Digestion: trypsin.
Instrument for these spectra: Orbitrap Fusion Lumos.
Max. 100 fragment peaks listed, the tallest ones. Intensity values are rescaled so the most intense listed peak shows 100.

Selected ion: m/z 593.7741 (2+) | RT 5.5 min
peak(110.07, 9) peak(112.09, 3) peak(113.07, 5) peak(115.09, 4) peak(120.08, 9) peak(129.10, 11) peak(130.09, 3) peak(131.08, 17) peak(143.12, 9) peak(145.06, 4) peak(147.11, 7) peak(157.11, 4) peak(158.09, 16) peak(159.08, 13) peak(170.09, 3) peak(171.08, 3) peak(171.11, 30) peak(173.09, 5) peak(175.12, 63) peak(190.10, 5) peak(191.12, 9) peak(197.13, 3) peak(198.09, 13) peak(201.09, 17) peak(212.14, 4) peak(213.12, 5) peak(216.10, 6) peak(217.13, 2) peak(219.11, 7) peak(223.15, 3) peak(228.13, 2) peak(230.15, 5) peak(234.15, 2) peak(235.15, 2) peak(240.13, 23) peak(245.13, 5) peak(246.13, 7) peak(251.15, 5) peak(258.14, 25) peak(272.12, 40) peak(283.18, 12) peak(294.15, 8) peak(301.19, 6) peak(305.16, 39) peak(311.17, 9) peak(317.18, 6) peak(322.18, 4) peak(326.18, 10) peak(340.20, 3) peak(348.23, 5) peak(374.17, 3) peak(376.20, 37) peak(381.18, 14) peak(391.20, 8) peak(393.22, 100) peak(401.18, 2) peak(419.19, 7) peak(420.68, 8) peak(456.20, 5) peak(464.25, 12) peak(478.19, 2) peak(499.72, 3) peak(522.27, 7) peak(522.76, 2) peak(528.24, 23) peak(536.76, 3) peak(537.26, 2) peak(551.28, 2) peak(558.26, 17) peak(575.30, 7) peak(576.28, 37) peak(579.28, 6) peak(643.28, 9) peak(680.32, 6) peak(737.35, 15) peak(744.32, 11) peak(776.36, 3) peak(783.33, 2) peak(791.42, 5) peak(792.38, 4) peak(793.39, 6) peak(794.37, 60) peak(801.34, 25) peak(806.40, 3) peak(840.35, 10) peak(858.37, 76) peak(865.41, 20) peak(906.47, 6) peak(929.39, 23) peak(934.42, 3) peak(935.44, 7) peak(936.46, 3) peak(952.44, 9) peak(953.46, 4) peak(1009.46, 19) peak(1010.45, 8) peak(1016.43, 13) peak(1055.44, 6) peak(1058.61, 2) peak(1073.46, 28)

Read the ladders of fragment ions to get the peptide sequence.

The 2+ precursor ion, m/z 593.7741, has neutral mass 1185.534 Da.

y ions read from the C-terminal end; the starting point is water plus a proton (19.018):
y1 147.11: +128.09 = K
y2 294.15: +147.04 = M(+15.99)
y3 381.18: +87.03 = S
y4 528.24: +147.06 = F
y5 643.28: +115.04 = D
y6 744.32: +101.04 = T
y7 801.34: +57.02 = G
y8 858.37: +57.03 = G
y9 929.39: +71.02 = A
y10 1016.43: +87.04 = S
y11 1073.46: +57.03 = G
Difference between MH+ and the last y ion: 113.08 = L/I

b ladder from the N-terminus, baseline proton = 1.007:
b2 171.11: +170.10 = perhaps A + V, or G + L/I (order unknown)
b3 258.14: +87.03 = S

So the match is LGSAGGTDFSM[Oxidation]K, and its mass works out to 1185.534 Da. Telling L from I takes more than these masses.

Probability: 0.99
Interpreted peaks:
imm F: 120.08
y1-18: 129.10
y1-17: 130.09
a2: 143.12
y1: 147.11
b2: 171.11
internal GSA-18: 198.09
internal GSA: 216.10
a3: 230.15
b3-18: 240.13
b3: 258.14
y2: 294.15
b4-18: 311.17
y3-64: 317.18
y3: 381.18
y7(2+): 401.18
y8-18(2+): 420.68
y9-18(2+): 456.20
y4-64: 464.25
y10-18(2+): 499.72
y4: 528.24
y5-64: 579.28
y5: 643.28
y6-64: 680.32
y7-64: 737.35
y6: 744.32
y7-18: 783.33
y8-64: 794.37
y7: 801.34
y8-18: 840.35
y8: 858.37
y9-64: 865.41
y9: 929.39
y10-64: 952.44
y11-64: 1009.46
y10: 1016.43
y11-18: 1055.44
y11: 1073.46